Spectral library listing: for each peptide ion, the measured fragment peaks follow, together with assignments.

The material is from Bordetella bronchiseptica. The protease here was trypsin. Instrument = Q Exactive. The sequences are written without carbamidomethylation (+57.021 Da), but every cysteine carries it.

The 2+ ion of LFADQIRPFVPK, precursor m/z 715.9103
(101.071 21)[imm(Q)] (101.108 8)[imm(K)] (102.055 22) (104.366 15) (110.072 31) (113.071 7) (115.087 7) (120.081 98)[imm(F)] (129.102 61)[y1-H2O] (130.086 19)[y1-NH3]
(136.075 31) (143.118 9) (147.112 38)[y1] (157.097 10) (157.133 11) (169.098 9) (169.132 9) (175.119 38) (183.113 7) (183.149 7)
(185.129 10) (185.164 34) (186.088 7) (187.071 8) (187.144 9) (197.127 11) (201.123 49) (211.144 7) (213.087 11) (213.159 15)
(226.154 17)[y2-H2O] (227.140 8)[y2-NH3] (229.118 49) (233.164 46)[a2] (235.118 12) (244.092 9) (244.165 100)[y2] (245.128 7) (254.148 8) (261.159 29)[b2]
(282.144 21) (284.122 7) (285.155 9) (326.188 7) (353.181 12) (354.183 20) (404.222 8) (417.444 7) (639.312 9) (698.328 13)
(844.461 9)[b7] (845.397 16) (899.499 7) (927.501 7) (973.448 18) (984.598 8)[y8] (1047.510 8) (1088.477 13) (1099.617 11)[y9] (1159.657 37)[a10]
(1170.664 15)[y10] (1171.650 14) (1187.658 26)[b10] (1201.560 16)
Probability: 0.99

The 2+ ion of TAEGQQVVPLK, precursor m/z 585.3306
(101.072 22)[imm(Q)] (102.055 10)[imm(E)] (104.529 5) (110.072 10) (120.081 8) (127.087 3) (129.066 6) (129.103 100)[y1-H2O] (130.065 4) (130.086 12)[y1-NH3]
(136.076 8) (145.097 69)[a2] (147.113 28)[y1] (155.081 4)[b2-H2O] (159.092 19) (169.061 4) (172.072 4) (173.092 52)[b2] (175.087 11) (175.119 12)
(183.149 16) (186.087 9) (200.140 4) (201.087 7) (211.145 11) (228.134 5) (240.098 4)[internal-AEG-H2O] (242.186 7)[y2-H2O] (245.113 5) (253.165 3)
(257.124 4) (258.109 3)[internal-AEG] (260.197 12)[y2] (262.140 18) (289.162 10) (297.120 9) (314.146 10)[internal-GQQ] (327.204 3)[internal-QVV] (357.250 69)[y3] (357.294 3)
(358.149 4) (413.214 6)[internal-GQQV] (425.178 6) (443.187 3)[internal-EGQQ] (456.321 13)[y4] (479.224 3) (524.248 6) (542.258 5) (555.388 3)[y5] (569.267 5)
(598.366 4) (626.362 17) (683.445 5)[y6] (697.326 5) (697.436 5) (712.305 4) (725.430 13) (768.474 13) (796.475 31) (811.374 4)
(868.518 8)[y8] (881.559 18) (909.553 20) (997.568 6)[y9]
Probability: 0.99

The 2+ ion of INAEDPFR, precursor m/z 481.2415
(102.055 3)[imm(E)] (104.480 4) (112.087 2)[imm(R-NH3)] (113.071 2) (115.087 1) (116.071 2) (120.081 20)[imm(F)] (129.103 2) (136.076 5) (138.091 2)
(141.102 6) (152.107 2) (158.093 10)[y1-NH3] (169.062 2) (173.092 4) (175.119 32)[y1] (183.113 16) (186.087 4)[internal-NA] (187.144 3) (200.140 4)[a2]
(204.135 2) (207.113 11) (207.130 2) (211.108 8)[b2-NH3] (217.134 5)[internal-PF-CO] (228.134 18)[b2] (232.140 2) (235.109 2) (245.128 4)[internal-PF] (254.150 5)
(262.154 2) (282.144 3)[b3-NH3] (298.103 2) (299.170 4)[b3] (305.161 5)[y2-NH3] (308.085 2) (322.189 3)[y2] (332.172 2) (383.197 3) (401.229 3)[y3-H2O]
(402.214 12)[y3-NH3] (417.901 2) (419.241 100)[y3] (430.275 2) (501.321 2) (516.261 2)[y4-H2O] (517.266 3) (525.249 2) (534.268 12)[y4] (611.878 2)
(616.343 4) (632.283 2) (645.296 2)[y5-H2O] (663.307 5)[y5] (711.635 2) (725.364 5) (726.365 5) (734.348 23)[y6] (744.331 4) (746.385 2)
(748.222 2) (813.360 2) (831.363 10)[y7-NH3] (848.388 20)[y7]
Probability: 0.99